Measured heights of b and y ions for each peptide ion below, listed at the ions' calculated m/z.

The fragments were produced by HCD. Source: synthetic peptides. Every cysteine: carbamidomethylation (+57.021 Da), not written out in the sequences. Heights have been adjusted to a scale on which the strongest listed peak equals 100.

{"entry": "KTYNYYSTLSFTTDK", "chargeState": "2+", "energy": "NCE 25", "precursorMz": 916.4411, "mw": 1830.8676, "ms2": [[147.11,23,"y(1)"],[230.15,17,"b(2)"],[262.14,19,"y(2)"],[363.19,26,"y(3)"],[393.21,12,"b(3)"],[464.24,32,"y(4)"],[507.26,6,"b(4)"],[611.30,22,"y(5)"],[670.32,21,"b(5)"],[698.34,46,"y(6)"],[811.42,16,"y(7)"],[833.38,25,"b(6)"],[852.39,5,"y(14)^2+"],[912.47,28,"y(8)"],[920.41,10,"b(7)"],[999.50,68,"y(9)"],[1021.46,10,"b(8)"],[1134.55,29,"b(9)"],[1162.56,100,"y(10)"],[1221.58,24,"b(10)"],[1325.63,58,"y(11)"],[1368.65,19,"b(11)"],[1439.67,36,"y(12)"],[1469.69,14,"b(12)"],[1570.74,6,"b(13)"],[1602.73,55,"y(13)"],[1685.77,25,"b(14)"],[1703.78,49,"y(14)"]]}

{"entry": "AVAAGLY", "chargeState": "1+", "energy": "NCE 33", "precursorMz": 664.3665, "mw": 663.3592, "ms2": [[171.11,26,"b(2)"],[182.08,3,"y(1)"],[242.15,100,"b(3)"],[313.19,12,"b(4)"],[370.21,2,"b(5)"],[423.22,2,"y(4)"],[483.29,2,"b(6)"]]}

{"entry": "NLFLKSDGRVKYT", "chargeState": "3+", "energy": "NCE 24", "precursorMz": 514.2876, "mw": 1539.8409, "ms2": [[228.13,21,"b(2)"],[362.21,79,"y(6)^2+"],[375.20,14,"b(3)"],[527.29,14,"y(9)^2+"],[583.83,29,"y(10)^2+"],[657.36,100,"y(11)^2+"],[711.40,7,"b(12)^2+"],[818.44,21,"b(7)"]]}

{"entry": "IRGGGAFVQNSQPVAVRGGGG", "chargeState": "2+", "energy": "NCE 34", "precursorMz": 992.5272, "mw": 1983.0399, "ms2": [[133.06,5,"y(2)"],[247.10,5,"y(4)"],[270.19,37,"b(2)"],[327.21,12,"b(3)"],[403.20,27,"y(5)"],[441.26,7,"b(5)"],[500.77,6,"b(10)^2+"],[502.27,21,"y(6)"],[512.29,7,"b(6)"],[544.29,12,"b(11)^2+"],[573.31,39,"y(7)"],[608.32,15,"b(12)^2+"],[659.36,18,"b(7)"],[706.38,8,"b(14)^2+"],[741.89,7,"b(15)^2+"],[758.43,24,"b(8)"],[769.43,100,"y(9)"],[869.48,50,"b(17)^2+"],[886.49,31,"b(9)"],[897.49,17,"y(10)"],[897.99,8,"b(18)^2+"],[935.99,18,"y(20)^2+"],[955.01,8,"b(20)^2+"],[984.52,86,"y(11)"],[1000.53,21,"b(10)"],[1087.56,19,"b(11)"],[1098.57,48,"y(12)"],[1215.62,73,"b(12)"],[1226.62,53,"y(13)"],[1325.69,35,"y(14)"],[1411.74,12,"b(14)"],[1472.76,19,"y(15)"],[1482.78,17,"b(15)"],[1600.82,7,"y(17)"],[1657.84,7,"y(18)"],[1714.86,32,"y(19)"]]}

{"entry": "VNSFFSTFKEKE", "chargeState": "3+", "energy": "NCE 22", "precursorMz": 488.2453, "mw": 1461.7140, "ms2": [[148.06,3,"y(1)"],[203.10,1,"y(3)^2+"],[214.12,29,"b(2)"],[276.16,2,"y(2)"],[301.15,4,"b(3)"],[405.20,2,"y(3)"],[434.72,5,"y(7)^2+"],[508.26,30,"y(8)^2+"],[533.29,2,"y(4)"],[581.79,16,"y(9)^2+"],[625.31,100,"y(10)^2+"],[658.34,1,"b(11)^2+"],[680.36,2,"y(5)"],[682.32,67,"b(6)"],[781.41,2,"y(6)"],[868.44,5,"y(7)"],[1015.51,4,"y(8)"]]}